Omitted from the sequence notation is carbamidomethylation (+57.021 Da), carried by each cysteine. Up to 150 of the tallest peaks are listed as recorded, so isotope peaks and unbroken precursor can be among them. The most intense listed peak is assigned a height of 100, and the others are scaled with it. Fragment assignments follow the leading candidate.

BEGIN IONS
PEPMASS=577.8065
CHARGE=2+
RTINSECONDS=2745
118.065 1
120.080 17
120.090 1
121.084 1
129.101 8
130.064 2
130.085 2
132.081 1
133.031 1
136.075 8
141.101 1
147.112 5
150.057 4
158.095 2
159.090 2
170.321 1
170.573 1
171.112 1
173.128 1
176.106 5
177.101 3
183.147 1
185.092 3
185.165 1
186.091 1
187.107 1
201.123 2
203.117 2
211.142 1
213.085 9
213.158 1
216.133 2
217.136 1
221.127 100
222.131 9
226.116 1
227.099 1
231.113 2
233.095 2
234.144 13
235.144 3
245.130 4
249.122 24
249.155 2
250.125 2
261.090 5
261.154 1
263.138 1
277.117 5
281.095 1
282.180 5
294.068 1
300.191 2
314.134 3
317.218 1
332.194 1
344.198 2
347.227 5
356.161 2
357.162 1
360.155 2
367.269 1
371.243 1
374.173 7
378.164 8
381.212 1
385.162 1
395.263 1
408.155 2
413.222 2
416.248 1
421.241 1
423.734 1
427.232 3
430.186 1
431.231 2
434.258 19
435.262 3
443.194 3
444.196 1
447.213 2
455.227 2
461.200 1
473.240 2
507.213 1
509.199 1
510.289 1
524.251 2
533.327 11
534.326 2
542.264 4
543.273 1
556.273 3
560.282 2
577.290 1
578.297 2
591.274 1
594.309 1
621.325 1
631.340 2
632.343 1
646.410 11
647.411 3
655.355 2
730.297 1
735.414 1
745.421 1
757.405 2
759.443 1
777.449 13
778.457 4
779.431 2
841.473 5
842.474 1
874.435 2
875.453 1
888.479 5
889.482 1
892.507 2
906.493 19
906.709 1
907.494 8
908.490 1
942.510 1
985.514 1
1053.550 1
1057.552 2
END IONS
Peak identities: 221.13 a2, 249.12 b2, 434.26 y4, 906.49 y8, 120.08 immonium F, 234.14 y2, 777.45 y7, 646.41 y6, 533.33 y5, 222.13 a2 M+1, 129.10 y1-H2O, 378.16 b3, 907.49 y8 M+1, 374.17 EML internal, 277.12 FE internal, 347.23 y3, 261.09 EM internal, 282.18 LVS-H2O internal, 147.11 y1, 888.48 y8-H2O, 778.46 y7 M+1, 245.13 ML internal, 647.41 y6 M+1, 235.14 y2 M+1, 435.26 y4 M+1, 300.19 LVS internal, 216.13 y2-H2O, 356.16 EML-H2O internal, 534.33 y5 M+1, 233.10 EM-CO internal, 250.13 b2 M+1, 201.12 SI internal, 130.09 y1-NH3, 344.20 MLV internal, 360.16 b3-H2O, 431.23 MLVS internal, 408.16 FEM internal, 473.24 EMLV internal, 231.11 b2-H2O, 213.16 LV internal, 217.14 ML-CO internal, 1053.55 y9, 416.25 y4-H2O, 185.17 LV-CO internal, 121.08 immonium F M+1, 509.20 b4, 889.48 y8-H2O M+1, 187.11 VS internal, 908.49 y8 M+2, 357.16 EML-H2O internal M+1, 759.44 y7-H2O, 173.13 SI-CO internal
Top candidate: TFEMLVSISK
P(correct): 0.99
Could also be: none close
Modified residues: none
Calculated monoisotopic mass: 1153.6053 Da
Precursor error: -5.9 ppm

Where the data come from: Enzymatic digestion was performed using trypsin. MS instrument: Orbitrap Exploris 480 | fragmentation: HCD.